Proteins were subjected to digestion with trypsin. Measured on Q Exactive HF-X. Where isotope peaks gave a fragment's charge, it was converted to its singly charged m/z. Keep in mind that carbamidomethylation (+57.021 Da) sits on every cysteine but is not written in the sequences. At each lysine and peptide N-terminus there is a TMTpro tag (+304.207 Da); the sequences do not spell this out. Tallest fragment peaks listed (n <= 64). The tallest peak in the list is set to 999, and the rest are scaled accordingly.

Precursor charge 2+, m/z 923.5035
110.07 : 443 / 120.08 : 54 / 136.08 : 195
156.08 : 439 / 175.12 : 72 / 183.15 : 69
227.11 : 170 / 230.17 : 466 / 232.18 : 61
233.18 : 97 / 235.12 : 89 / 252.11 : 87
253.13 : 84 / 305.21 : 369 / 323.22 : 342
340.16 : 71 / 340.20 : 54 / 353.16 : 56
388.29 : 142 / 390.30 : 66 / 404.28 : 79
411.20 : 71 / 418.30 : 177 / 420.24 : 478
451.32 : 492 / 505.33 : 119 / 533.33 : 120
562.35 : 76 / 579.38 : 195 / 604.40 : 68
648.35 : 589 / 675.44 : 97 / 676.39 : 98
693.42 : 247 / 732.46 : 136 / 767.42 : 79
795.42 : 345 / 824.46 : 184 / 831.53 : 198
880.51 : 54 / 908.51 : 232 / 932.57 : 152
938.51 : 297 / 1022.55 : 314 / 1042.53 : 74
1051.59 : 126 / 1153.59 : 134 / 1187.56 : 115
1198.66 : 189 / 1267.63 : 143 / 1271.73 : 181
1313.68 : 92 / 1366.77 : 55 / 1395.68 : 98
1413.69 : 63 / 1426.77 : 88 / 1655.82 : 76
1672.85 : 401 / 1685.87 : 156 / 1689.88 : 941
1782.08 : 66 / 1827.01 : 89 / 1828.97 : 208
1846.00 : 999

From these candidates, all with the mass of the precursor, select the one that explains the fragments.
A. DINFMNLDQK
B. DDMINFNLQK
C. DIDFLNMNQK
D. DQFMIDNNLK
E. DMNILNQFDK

C = DIDFLNMNQK.

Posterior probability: 99%
Fragment ions: prec = 1846.00 | b3 = 648.35 | y1 = 451.32 | b1 = 420.24 | tag ion = 305.21 | b4 = 795.42 | b6 = 1022.55 | y5 = 938.51 | y3 = 693.42 | b5 = 908.51 | y2 = 579.38 | y7 = 1198.66 | y4 = 824.46 | b8 = 1267.63 | b7 = 1153.59 | y6 = 1051.59 | b2 = 533.33 | a2 = 505.33 | b9 = 1395.68 | y3-17 = 676.39 | y8 = 1313.68 | y9 = 1426.77 | a4 = 767.42 | y2-17 = 562.35 | a5 = 880.51 | Imm-F = 120.08